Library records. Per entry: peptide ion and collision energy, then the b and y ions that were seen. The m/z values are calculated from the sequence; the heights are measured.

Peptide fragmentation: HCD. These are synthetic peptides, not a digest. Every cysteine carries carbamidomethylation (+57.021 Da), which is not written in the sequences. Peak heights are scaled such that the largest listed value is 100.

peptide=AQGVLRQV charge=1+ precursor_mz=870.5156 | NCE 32
200.103=24 "b2+"
246.145=17 "y2+"
257.124=49 "b3+"
356.193=51 "b4+"
402.246=13 "y3+"
469.277=19 "b5+"
515.330=12 "y4+"
625.378=100 "b6+"
671.420=10 "y6+"
753.437=36 "b7+"

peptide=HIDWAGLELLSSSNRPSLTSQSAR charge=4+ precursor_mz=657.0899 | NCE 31
175.119=4 "y1+"
251.150=2 "b2+"
340.661=1 "b6++"
366.177=1 "b3+"
397.203=6 "b7++"
461.725=8 "b8++"
464.239=1 "y13+++"
518.267=3 "b9++"
530.945=1 "y15+++"
548.279=3 "y5+"
551.802=1 "y10++"
552.257=2 "b4+"
574.809=2 "b10++"
608.823=6 "y11++"
618.325=2 "b11++"
623.294=5 "b5+"
649.326=3 "y6+"
652.339=17 "y12++"
680.315=19 "b6+"
695.855=33 "y13++"
722.371=2 "b20+++"
739.371=100 "y14++"
793.399=41 "b7+"
795.913=42 "y15++"
840.429=3 "b15++"
852.455=13 "y16++"
916.977=6 "y17++"
922.442=29 "b8+"
946.495=3 "y9+"
1035.526=13 "b9+"
1037.548=2 "y20++"
1148.610=1 "b10+"

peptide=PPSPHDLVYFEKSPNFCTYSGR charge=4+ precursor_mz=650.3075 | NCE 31
175.119=13 "y1+"
195.113=3 "b2+"
232.140=7 "y2+"
241.622=2 "y4++"
258.632=10 "b5++"
282.145=5 "b3+"
316.145=100 "b6++"
319.172=18 "y3+"
372.161=3 "y6++"
372.687=81 "b7++"
379.198=3 "b4+"
422.222=30 "b8++"
445.695=4 "y7++"
482.236=33 "y4+"
503.753=9 "b9++"
516.257=8 "b5+"
551.243=12 "y9++"
570.282=4 "b15+++"
583.283=57 "y5+"
619.305=12 "b16+++"
631.283=31 "b6+"
641.809=18 "b11++"
658.806=18 "y11++"
705.856=4 "b12++"
723.328=13 "y12++"
743.314=31 "y6+"
744.367=27 "b7+"
749.372=11 "b13++"
796.862=26 "y13++"
843.436=28 "b8+"
854.920=17 "b15++"
878.393=25 "y14++"
890.383=10 "y7+"
927.928=10 "y15++"
928.454=15 "b16++"
1006.499=10 "b9+"
1101.478=30 "y9+"
1188.510=23 "y10+"

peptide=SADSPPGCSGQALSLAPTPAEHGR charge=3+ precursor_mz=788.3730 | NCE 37
159.076=21 "b2+"
175.119=7 "y1+"
232.140=6 "y2+"
274.103=16 "b3+"
285.143=1 "y5++"
333.670=21 "y6++"
361.135=13 "b4+"
369.199=17 "y3+"
384.193=2 "y7++"
432.720=3 "y8++"
458.188=6 "b5+"
468.238=1 "y9++"
498.242=4 "y4+"
555.241=2 "b6+"
569.279=5 "y5+"
666.332=39 "y6+"
767.379=6 "y7+"
864.432=100 "y8+"
935.469=31 "y9+"
953.465=6 "y19++"
1001.992=13 "y20++"
1044.405=4 "b11+"
1048.553=8 "y10+"
1115.442=4 "b12+"
1135.585=16 "y11+"
1248.670=6 "y12+"
1315.558=2 "b14+"
1319.707=5 "y13+"
1447.765=2 "y14+"
1504.787=3 "y15+"
1591.819=2 "y16+"

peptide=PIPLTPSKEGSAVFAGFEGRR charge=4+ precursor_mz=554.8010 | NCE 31
130.085=1 "y3+++"
175.119=4 "y1+"
194.624=2 "y3++"
211.144=48 "b2+"
388.242=1 "y3+"
396.709=1 "y7++"
470.243=5 "y8++"
504.264=3 "y14+++"
517.284=1 "y4+"
519.778=1 "y9++"
533.274=3 "y15+++"
555.296=71 "y10++"
565.625=30 "y16+++"
598.812=2 "y11++"
599.308=46 "y17+++"
627.323=10 "y12++"
637.002=5 "y18+++"
664.353=5 "y5+"
669.353=100 "y19+++"
691.844=11 "y13++"
707.048=2 "y20+++"
755.892=3 "y14++"
799.408=6 "y15++"
847.934=52 "y16++"
898.458=16 "y17++"
955.000=6 "y18++"